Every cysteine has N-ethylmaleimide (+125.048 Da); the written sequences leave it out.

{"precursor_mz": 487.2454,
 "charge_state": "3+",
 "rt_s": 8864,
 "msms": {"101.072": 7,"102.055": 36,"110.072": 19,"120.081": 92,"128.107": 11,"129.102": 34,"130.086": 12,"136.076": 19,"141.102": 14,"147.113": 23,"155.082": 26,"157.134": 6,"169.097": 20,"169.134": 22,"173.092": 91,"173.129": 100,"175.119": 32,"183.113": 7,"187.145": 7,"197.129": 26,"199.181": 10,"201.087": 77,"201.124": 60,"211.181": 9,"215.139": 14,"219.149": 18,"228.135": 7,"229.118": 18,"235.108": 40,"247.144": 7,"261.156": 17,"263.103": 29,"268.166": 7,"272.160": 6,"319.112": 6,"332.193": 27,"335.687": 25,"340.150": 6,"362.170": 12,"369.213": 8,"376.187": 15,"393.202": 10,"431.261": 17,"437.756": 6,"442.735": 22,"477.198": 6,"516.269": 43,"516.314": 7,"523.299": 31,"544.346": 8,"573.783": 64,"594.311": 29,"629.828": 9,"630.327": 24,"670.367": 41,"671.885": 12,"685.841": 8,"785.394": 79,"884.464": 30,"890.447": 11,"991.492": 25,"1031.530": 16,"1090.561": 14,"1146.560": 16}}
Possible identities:
* AEIDFVDFGYKR (99%)
Molecular formula: C68H98N16O20 | Matched intensity: 62% | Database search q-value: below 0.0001 | Protein: Protein tudor (tud, P25823) | Protein positions: 106-117 | Organism: Drosophila melanogaster
Annotated peaks:
102.055 → imm E
120.081 → imm F
136.076 → imm Y
173.092 → a2
175.119 → y1
201.087 → b2
201.124 → internal-ID-CO
219.149 → internal-FV-CO
229.118 → internal-ID
235.108 → internal-DF-CO
247.144 → internal-FV
263.103 → internal-DF
335.687 → y5^2+
362.170 → internal-DFV
376.187 → internal-IDF
393.202 → y6^2+
442.735 → y7^2+
477.198 → internal-DFVD
516.269 → y8^2+
523.299 → y4
573.783 → y9^2+
630.327 → y10^2+
670.367 → y5
685.841 → y11-H2O^2+
785.394 → y6
884.464 → y7
1031.530 → y8
1146.560 → y9

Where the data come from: The sample was prepared from Drosophila melanogaster. Experimental condition: strain: S2R+; material: cells; genotype: control knockdown (lacZ dsRNA). Proteolytic enzyme: trypsin. Instrument: Q Exactive Plus; fragmentation: HCD.